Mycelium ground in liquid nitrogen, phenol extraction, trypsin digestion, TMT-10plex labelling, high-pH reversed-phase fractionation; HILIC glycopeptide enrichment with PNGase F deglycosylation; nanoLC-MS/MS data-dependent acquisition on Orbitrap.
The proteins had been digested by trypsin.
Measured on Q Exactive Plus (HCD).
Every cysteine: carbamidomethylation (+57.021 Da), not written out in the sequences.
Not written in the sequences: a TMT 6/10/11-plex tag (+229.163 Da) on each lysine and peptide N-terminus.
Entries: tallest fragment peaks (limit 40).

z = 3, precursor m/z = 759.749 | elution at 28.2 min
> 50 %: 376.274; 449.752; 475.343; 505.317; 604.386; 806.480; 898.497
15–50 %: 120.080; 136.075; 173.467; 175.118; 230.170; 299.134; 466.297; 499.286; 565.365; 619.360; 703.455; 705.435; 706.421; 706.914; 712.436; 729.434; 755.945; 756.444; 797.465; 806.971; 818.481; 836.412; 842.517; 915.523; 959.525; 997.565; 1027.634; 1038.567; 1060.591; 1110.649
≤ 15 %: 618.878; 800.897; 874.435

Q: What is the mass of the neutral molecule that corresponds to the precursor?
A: 2276.225 Da, from (m/z − 1.00728) × 3.

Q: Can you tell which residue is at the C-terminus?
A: That is lysine (K).

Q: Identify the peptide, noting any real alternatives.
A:
#1 HVVFGEVLEGYDVVEK: high

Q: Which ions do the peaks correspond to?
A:
* 120.08 = immonium F
* 136.08 = immonium Y
* 230.17 = tag ion
* 376.27 = y1
* 449.75 = b6^2
* 466.30 = b2
* 499.29 = b7^2
* 505.32 = y2
* 565.37 = b3
* 604.39 = y3
* 703.46 = y4
* 712.44 = b4
* 818.48 = y5
* 898.50 = b6
* 997.57 = b7
* 1038.57 = y7
* 1110.65 = b8

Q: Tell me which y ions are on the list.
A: y1, y2, y3, y4, y5 and y7.

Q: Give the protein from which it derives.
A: Peptidyl-prolyl cis-trans isomerase (CTHT_0027920, G0S7F1, Chaetomium thermophilum), residues 157 to 172.

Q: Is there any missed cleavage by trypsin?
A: Missed sites: 0.